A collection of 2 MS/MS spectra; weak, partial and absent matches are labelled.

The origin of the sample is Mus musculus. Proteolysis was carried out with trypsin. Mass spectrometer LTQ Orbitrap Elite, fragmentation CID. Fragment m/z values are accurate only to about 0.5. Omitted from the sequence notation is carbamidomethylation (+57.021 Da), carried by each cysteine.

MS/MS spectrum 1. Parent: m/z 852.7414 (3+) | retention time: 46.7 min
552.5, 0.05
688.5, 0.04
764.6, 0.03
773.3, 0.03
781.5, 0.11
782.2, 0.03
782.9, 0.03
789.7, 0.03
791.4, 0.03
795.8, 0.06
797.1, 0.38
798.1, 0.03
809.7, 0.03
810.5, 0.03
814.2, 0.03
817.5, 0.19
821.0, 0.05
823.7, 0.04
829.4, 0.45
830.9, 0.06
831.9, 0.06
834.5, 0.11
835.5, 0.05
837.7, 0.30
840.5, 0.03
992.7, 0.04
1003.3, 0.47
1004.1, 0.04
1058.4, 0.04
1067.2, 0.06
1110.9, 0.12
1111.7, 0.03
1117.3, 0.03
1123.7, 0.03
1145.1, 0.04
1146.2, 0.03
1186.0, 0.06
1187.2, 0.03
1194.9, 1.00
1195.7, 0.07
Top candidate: APPASQPAQDGGRSEDVEVQFSAGR (90%)
Matched peaks:
552.5, 0.05 [b6]
688.5, 0.04 [n/a]
764.6, 0.03 [n/a]
773.3, 0.03 [n/a]
781.5, 0.11 [n/a]
782.2, 0.03 [n/a]
782.9, 0.03 [b16^2]
789.7, 0.03 [n/a]
791.4, 0.03 [n/a]
795.8, 0.06 [n/a]
797.1, 0.38 [y23^3 or y15^2]
798.1, 0.03 [n/a]
809.7, 0.03 [n/a]
810.5, 0.03 [n/a]
814.2, 0.03 [n/a]
817.5, 0.19 [n/a]
821.0, 0.05 [n/a]
823.7, 0.04 [n/a]
829.4, 0.45 [y24^3]
830.9, 0.06 [n/a]
831.9, 0.06 [n/a]
834.5, 0.11 [n/a]
835.5, 0.05 [n/a]
837.7, 0.30 [n/a]
840.5, 0.03 [n/a]
992.7, 0.04 [n/a]
1003.3, 0.47 [y19^2]
1004.1, 0.04 [n/a]
1058.4, 0.04 [n/a]
1067.2, 0.06 [y20^2]
1110.9, 0.12 [y21^2]
1111.7, 0.03 [n/a]
1117.3, 0.03 [n/a]
1123.7, 0.03 [n/a]
1145.1, 0.04 [n/a]
1146.2, 0.03 [n/a]
1186.0, 0.06 [n/a]
1187.2, 0.03 [n/a]
1194.9, 1.00 [y23^2]
1195.7, 0.07 [n/a]

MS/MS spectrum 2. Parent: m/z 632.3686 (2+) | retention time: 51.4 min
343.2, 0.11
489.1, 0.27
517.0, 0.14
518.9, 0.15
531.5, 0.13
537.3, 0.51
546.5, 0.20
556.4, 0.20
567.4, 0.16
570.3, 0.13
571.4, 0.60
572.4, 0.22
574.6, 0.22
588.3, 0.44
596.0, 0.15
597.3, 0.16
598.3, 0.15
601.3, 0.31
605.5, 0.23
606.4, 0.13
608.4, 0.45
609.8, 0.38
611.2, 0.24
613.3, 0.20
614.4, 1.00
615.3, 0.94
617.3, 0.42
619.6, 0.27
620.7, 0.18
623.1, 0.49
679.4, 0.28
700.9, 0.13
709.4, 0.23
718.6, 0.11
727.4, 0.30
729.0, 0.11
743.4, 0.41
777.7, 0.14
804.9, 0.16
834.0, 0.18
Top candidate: AALESIAAPPPVK (65%)
Matched peaks:
343.2, 0.11 [y3]
489.1, 0.27 [n/a]
517.0, 0.14 [n/a]
518.9, 0.15 [n/a]
531.5, 0.13 [n/a]
537.3, 0.51 [y5]
546.5, 0.20 [n/a]
556.4, 0.20 [n/a]
567.4, 0.16 [b6-18]
570.3, 0.13 [n/a]
571.4, 0.60 [n/a]
572.4, 0.22 [n/a]
574.6, 0.22 [n/a]
588.3, 0.44 [n/a]
596.0, 0.15 [n/a]
597.3, 0.16 [n/a]
598.3, 0.15 [n/a]
601.3, 0.31 [n/a]
605.5, 0.23 [n/a]
606.4, 0.13 [n/a]
608.4, 0.45 [y6]
609.8, 0.38 [n/a]
611.2, 0.24 [n/a]
613.3, 0.20 [n/a]
614.4, 1.00 [n/a]
615.3, 0.94 [n/a]
617.3, 0.42 [n/a]
619.6, 0.27 [n/a]
620.7, 0.18 [n/a]
623.1, 0.49 [parent-18^2]
679.4, 0.28 [y7]
700.9, 0.13 [n/a]
709.4, 0.23 [b8-18]
718.6, 0.11 [n/a]
727.4, 0.30 [b8]
729.0, 0.11 [n/a]
743.4, 0.41 [n/a]
777.7, 0.14 [n/a]
804.9, 0.16 [n/a]
834.0, 0.18 [n/a]